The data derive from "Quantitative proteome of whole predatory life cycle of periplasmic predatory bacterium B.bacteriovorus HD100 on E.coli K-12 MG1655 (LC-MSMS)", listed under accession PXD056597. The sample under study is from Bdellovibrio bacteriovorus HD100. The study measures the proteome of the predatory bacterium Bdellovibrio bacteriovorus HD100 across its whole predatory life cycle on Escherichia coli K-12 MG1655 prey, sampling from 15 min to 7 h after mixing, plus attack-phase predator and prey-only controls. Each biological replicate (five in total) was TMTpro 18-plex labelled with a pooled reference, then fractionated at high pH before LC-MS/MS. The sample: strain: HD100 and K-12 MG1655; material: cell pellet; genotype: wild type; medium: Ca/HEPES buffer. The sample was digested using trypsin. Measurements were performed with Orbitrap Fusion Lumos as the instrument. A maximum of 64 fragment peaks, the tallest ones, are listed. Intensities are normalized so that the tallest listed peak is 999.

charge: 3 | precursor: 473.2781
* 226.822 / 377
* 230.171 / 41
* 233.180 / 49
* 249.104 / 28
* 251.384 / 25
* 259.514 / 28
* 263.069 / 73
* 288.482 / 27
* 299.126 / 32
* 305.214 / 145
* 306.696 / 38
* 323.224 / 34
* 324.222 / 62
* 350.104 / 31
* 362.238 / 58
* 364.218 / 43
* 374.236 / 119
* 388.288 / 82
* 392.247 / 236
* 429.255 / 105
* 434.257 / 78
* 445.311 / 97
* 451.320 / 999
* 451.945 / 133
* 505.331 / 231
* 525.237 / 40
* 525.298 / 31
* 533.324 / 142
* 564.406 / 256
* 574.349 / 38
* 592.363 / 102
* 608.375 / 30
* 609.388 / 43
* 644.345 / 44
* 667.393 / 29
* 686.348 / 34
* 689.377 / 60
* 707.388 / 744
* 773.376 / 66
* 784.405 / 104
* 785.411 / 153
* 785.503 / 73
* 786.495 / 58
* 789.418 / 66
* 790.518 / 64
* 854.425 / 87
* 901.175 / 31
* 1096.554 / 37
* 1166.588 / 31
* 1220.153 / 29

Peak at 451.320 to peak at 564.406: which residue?
Here the gap is 113.086, a match for leucine or isoleucine (L/I) with its residue mass of 113.084.

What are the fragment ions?
451.320 [y1], 707.388 [b4], 564.406 [y2], 392.247 [b1], 505.331 [b2], 305.214 [whole tag], 451.945 [precursor-CH4SO 3+], 592.363 [b3], 854.425 [b5], 263.069 [int DM(ox)], 689.377 [b4-H2O], 574.349 [b3-H2O], 350.104 [int SDM(ox)]

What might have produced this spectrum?
(tmtpro)-SLSDM(ox)LK(tmtpro) (99%)

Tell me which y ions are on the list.
y1 and y2.

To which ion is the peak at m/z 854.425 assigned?
m/z: 854.425 | Ion: b5 | Description: the first 5 residues (SLSDM), charge 1+

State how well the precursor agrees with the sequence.
Error in ppm: -1.3 (calculated m/z 473.2787).